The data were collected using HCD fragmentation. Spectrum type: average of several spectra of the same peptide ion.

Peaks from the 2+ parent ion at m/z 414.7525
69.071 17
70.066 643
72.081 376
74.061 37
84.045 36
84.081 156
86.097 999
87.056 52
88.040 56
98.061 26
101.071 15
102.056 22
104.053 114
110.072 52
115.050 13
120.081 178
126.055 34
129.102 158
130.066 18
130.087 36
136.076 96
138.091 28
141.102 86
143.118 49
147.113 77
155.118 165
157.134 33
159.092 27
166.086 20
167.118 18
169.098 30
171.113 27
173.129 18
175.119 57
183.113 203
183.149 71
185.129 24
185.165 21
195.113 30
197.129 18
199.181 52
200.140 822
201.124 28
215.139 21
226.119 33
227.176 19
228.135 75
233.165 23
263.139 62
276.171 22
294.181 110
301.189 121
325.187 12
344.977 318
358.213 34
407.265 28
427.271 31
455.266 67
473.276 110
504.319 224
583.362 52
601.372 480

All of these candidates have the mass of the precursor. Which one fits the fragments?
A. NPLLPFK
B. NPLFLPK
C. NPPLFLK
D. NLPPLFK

D; NLPPLFK. How many b and y ions does each candidate match? 4 for A, 3 for B, 2 for C and 8 for D.

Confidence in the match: 0.99
Peaks accounted for: 86.10: immonium L/I, 200.14: a2, 70.07: immonium P, 601.37: y5, 504.32: y4, 120.08: immonium F, 129.10: y1-H2O, 84.08: immonium K-NH3, 301.19: y5++, 294.18: y2, 147.11: y1, 228.14: b2, 455.27: int PPLF, 87.06: a1, 130.09: y1-NH3, 358.21: int PLF, 195.11: int PP, 407.27: y3, 276.17: y2-H2O, 167.12: int PP-CO, 325.19: b3